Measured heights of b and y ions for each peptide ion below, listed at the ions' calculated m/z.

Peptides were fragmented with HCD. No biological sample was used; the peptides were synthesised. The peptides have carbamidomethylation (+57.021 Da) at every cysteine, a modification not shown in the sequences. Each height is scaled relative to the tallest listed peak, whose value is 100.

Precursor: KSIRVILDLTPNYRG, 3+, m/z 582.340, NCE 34
<pre>
'303.653': 28 = y5++
'349.240': 4 = b6++
'354.177': 3 = y6++
'395.204': 4 = y3
'405.782': 3 = b7++
'463.295': 20 = b8++
'485.319': 1 = b4
'509.247': 12 = y4
'519.837': 5 = b9++
'570.361': 2 = b10++
'584.388': 2 = b5
'606.299': 100 = y5
'697.472': 5 = b6
'707.347': 17 = y6
'765.444': 4 = y13++
'808.960': 17 = y14++
'810.556': 3 = b7
'820.431': 8 = y7
'925.583': 26 = b8
'935.458': 9 = y8
'1038.667': 8 = b9
'1048.542': 3 = y9
'1139.715': 2 = b10
</pre>

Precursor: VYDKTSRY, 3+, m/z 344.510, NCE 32
<pre>
'327.682': 9 = y5++
'338.182': 4 = y2
'385.196': 14 = y6++
'425.214': 32 = y3
'466.727': 4 = y7++
'526.262': 100 = y4
'654.357': 46 = y5
'769.384': 39 = y6
</pre>

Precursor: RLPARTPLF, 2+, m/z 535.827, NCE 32
<pre>
'166.086': 35 = y1
'270.192': 19 = b2
'279.170': 7 = y2
'297.695': 24 = b5++
'348.219': 24 = b6++
'376.223': 23 = y3
'401.235': 15 = y7++
'438.282': 7 = b4
'453.288': 36 = b8++
'477.271': 10 = y4
'594.383': 6 = b5
'633.372': 3 = y5
'704.409': 4 = y6
'801.462': 100 = y7
'914.546': 47 = y8
</pre>

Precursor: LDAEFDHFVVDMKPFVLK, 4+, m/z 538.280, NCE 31
<pre>
'147.113': 25 = y1
'229.118': 41 = b2
'260.197': 15 = y2
'300.155': 5 = b3
'302.197': 10 = y5++
'359.265': 6 = y3
'366.244': 5 = y6++
'429.198': 2 = b4
'431.765': 38 = y7++
'487.276': 3 = y12+++
'489.278': 7 = y8++
'506.334': 5 = y4
'525.618': 2 = y13+++
'538.812': 9 = y9++
'574.641': 12 = y14+++
'588.346': 3 = y10++
'603.386': 100 = y5
'617.655': 11 = y15+++
'641.334': 33 = y16+++
'661.881': 7 = y11++
'668.669': 1 = b17+++
'679.677': 31 = y17+++
'730.410': 12 = y12++
'731.481': 9 = y6
'787.924': 10 = y13++
'828.352': 2 = b7
'861.458': 20 = y14++
'925.979': 12 = y15++
'945.958': 1 = b16++
'975.421': 2 = b8
'977.549': 14 = y8
'1074.489': 3 = b9
'1076.617': 10 = y9
'1288.584': 3 = b11
'1322.754': 3 = y11
</pre>

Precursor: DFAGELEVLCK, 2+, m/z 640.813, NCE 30
<pre>
'147.113': 11 = y1
'263.103': 100 = b2
'307.143': 40 = y2
'334.140': 22 = b3
'381.215': 1 = y6++
'391.161': 9 = b4
'420.228': 33 = y3
'519.296': 25 = y4
'520.204': 7 = b5
'633.288': 3 = b6
'648.339': 31 = y5
'761.423': 47 = y6
'861.399': 3 = b8
'890.465': 16 = y7
'947.487': 94 = y8
'1018.524': 78 = y9
</pre>

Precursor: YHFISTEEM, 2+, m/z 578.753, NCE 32
<pre>
'150.058': 88 = y1
'279.101': 6 = y2
'301.130': 64 = b2
'448.198': 100 = b3
'561.282': 34 = b4
'648.314': 9 = b5
'749.362': 9 = b6
'878.404': 18 = b7
'1007.447': 11 = b8
</pre>

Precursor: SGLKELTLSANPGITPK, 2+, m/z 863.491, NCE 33
<pre>
'147.113': 21 = y1
'244.166': 100 = y2
'258.145': 13 = b3
'345.213': 38 = y3
'386.240': 7 = b4
'515.282': 36 = b5
'612.372': 59 = y6
'628.366': 22 = b6
'726.414': 11 = y7
'729.414': 9 = b7
'797.452': 10 = y8
'842.498': 9 = b8
'884.484': 30 = y9
'929.530': 4 = b9
'997.568': 21 = y10
'1000.567': 4 = b10
'1098.615': 33 = y11
'1114.610': 11 = b11
'1211.699': 23 = y12
'1340.742': 18 = y13
'1381.769': 3 = b14
</pre>

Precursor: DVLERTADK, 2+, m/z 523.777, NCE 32
<pre>
'147.113': 21 = y1
'215.103': 36 = b2
'262.140': 14 = y2
'328.187': 5 = b3
'416.730': 29 = y7++
'434.225': 5 = y4
'466.264': 29 = y8++
'590.326': 13 = y5
'613.330': 5 = b5
'714.378': 6 = b6
'719.368': 42 = y6
'785.415': 13 = b7
'832.452': 100 = y7
'900.442': 43 = b8
</pre>

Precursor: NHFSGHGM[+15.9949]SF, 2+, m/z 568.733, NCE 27
<pre>
'166.086': 4 = y1
'252.109': 100 = b2
'253.118': 18 = y2
'340.649': 3 = b6++
'369.159': 16 = b7++
'399.178': 22 = b3
'400.154': 7 = y3
'442.677': 53 = b8++
'443.182': 16 = y8++
'457.175': 7 = y4
'486.193': 42 = b9++
'511.711': 35 = y9++
'594.234': 8 = y5
'651.255': 8 = y6
'680.290': 18 = b6
'737.311': 9 = b7
'738.288': 29 = y7
'884.347': 6 = b8
'885.356': 78 = y8
'971.379': 1 = b9
</pre>

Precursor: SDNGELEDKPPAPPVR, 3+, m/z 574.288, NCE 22
<pre>
'175.119': 2 = y1
'203.066': 33 = b2
'234.650': 17 = y4++
'317.109': 7 = b3
'318.695': 7 = y6++
'367.221': 61 = y7++
'371.240': 4 = y3
'374.131': 8 = b4
'431.269': 10 = y8++
'468.293': 43 = y4
'488.782': 21 = y9++
'494.715': 3 = b9++
'503.173': 17 = b5
'539.330': 3 = y5
'543.241': 13 = b10++
'553.304': 56 = y10++
'591.767': 3 = b11++
'609.846': 100 = y11++
'616.257': 7 = b6
'627.286': 10 = b12++
'636.383': 44 = y6
'674.367': 29 = y12++
'702.878': 60 = y13++
'733.436': 23 = y7
'745.300': 5 = b7
'759.899': 79 = y14++
'817.413': 7 = y15++
'860.327': 6 = b8
'988.422': 12 = b9
'1253.564': 3 = b12
</pre>